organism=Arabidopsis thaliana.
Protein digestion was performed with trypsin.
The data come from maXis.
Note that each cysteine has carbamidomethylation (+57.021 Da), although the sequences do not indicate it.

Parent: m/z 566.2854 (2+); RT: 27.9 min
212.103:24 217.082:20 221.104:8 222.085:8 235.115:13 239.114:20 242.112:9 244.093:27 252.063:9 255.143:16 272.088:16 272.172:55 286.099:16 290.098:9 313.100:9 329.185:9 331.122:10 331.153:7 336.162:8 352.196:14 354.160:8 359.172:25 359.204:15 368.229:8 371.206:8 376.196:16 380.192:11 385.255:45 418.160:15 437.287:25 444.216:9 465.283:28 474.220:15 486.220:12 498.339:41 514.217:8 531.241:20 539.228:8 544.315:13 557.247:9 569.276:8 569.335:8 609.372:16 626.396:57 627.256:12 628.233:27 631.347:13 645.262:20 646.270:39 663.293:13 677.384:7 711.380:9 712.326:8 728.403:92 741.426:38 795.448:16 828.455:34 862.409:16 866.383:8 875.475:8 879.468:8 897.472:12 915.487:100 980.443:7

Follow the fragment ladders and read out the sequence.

The neutral mass calculated from the precursor m/z 566.2854 and charge 2+ is 1130.556 Da.

From the C-terminus, the y series, with water plus one proton (19.018) as its origin:
y2 272.172: +253.154 = possibly P + R (order not shown)
y3 385.255: +113.083 = L/I
y4 498.339: +113.084 = L/I
y5 626.396: +128.057 = Q
y6 741.426: +115.030 = D
y7 828.455: +87.029 = S
y8 915.487: +87.032 = S
Step from the final y ion to the whole peptide (MH+): 216.08 = possibly D + T, or E + S (order not shown)

What the steps support is [216.08]SSDQLL[253.154]; they leave the rest open. Each L may be isoleucine.

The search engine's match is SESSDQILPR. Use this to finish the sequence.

The gap of 216.08 is SE, calculated 216.075.
The gap of 253.154 is PR, calculated 253.154.
Total: 1130.557 Da calculated, 1130.556 Da from the precursor.

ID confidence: 0.99
Fragment ions:
| m/z | ion |
|---|---|
| 217.082 | b(2) |
| 255.143 | y(2)-NH3 |
| 272.088 | int. SSD-H2O |
| 272.172 | y(2) |
| 290.098 | int. SSD |
| 331.122 | int. SDQ |
| 368.229 | y(3)-NH3 |
| 385.255 | y(3) |
| 498.339 | y(4) |
| 609.372 | y(5)-NH3 |
| 626.396 | y(5) |
| 741.426 | y(6) |
| 828.455 | y(7) |
| 897.472 | y(8)-H2O |
| 915.487 | y(8) |